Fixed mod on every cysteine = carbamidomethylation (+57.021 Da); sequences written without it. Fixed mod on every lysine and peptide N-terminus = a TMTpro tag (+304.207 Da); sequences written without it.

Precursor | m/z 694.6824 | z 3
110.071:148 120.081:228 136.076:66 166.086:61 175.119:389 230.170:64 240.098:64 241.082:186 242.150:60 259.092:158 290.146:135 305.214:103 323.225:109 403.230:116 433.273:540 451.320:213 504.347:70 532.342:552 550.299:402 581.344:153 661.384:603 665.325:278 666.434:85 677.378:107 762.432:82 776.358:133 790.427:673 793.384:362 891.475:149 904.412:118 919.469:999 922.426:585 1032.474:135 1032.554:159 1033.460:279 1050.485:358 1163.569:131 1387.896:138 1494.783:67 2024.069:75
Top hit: QVEEELQEQDFLDR, 99%
Matched intensity: 86% | Bonds covered: 13 of 13 | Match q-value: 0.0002 | From protein: Poly(A) binding protein interacting protein 2B (Paip2b, A0ABK0LLW1) | Measured neutral mass: 2081.025 Da
Ions assigned:
919.47 b5
790.43 b4
661.38 b3
922.43 y7
532.34 b2
433.27 b1
550.30 y4
175.12 y1
793.38 y6
1050.49 y8
1033.46 y8-NH3
665.33 y5
120.08 imm F
241.08 internal-EE-H2O
1032.55 b6
259.09 internal-EE
891.48 a5
1032.47 y8-H2O
290.15 y2
776.36 y6-NH3
1163.57 y9
904.41 y7-H2O
403.23 y3
305.21 cleaved tag
762.43 a4
504.35 a2
242.15 internal-LQ

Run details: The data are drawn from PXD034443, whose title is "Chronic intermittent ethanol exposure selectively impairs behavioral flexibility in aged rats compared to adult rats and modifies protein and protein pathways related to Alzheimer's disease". Sample species: Rattus norvegicus. Experimental condition: material: hippocampus; time: aged (70 weeks old at start); tmt mix: ethanol gavage and water gavage rats; fraction: 24. Protein cleavage by trypsin. Mass spectrometer: Q Exactive HF.